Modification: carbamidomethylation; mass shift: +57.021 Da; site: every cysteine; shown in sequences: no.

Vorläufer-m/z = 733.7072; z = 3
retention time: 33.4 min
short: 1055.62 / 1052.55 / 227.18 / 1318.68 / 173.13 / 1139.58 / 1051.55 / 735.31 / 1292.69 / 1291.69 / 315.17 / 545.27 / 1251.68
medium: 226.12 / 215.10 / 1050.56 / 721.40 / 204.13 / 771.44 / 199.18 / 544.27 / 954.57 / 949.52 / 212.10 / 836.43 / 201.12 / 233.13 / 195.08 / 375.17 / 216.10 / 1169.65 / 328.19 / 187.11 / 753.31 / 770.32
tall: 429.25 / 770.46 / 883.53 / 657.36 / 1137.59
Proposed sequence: NPDSNKNPYNTAIIIDPQGK, probability 99%
Modified residues: none; Calculated monoisotopic mass: 2198.0968 Da; Mass error: +1.4 ppm; Intensity explained: 64%; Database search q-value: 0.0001; Taxon: Helicobacter pylori; Neutral mass: 2198.100 Da; Order not shown by the fragments: N1-P2, D3-Y9, P17-Q18, G19-K20
Interpreted peaks: y2 204.13, y4 429.25, y5 544.27, y6 657.36, y7 770.46, y8 883.53, y9 954.57, y10 1055.62, y11 1169.65, b2 212.10, y2-NH3 187.11, y3-NH3 315.17, b2-NH3 195.08, b7-NH3 753.31, internal-II-CO 199.18, internal-NT 216.10, internal-PQ 226.12, internal-II 227.18, internal-NPY 375.17

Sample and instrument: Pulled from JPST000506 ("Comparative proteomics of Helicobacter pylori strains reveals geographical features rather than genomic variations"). Sample details: organism: Helicobacter pylori. Peptides were generated by digestion with trypsin.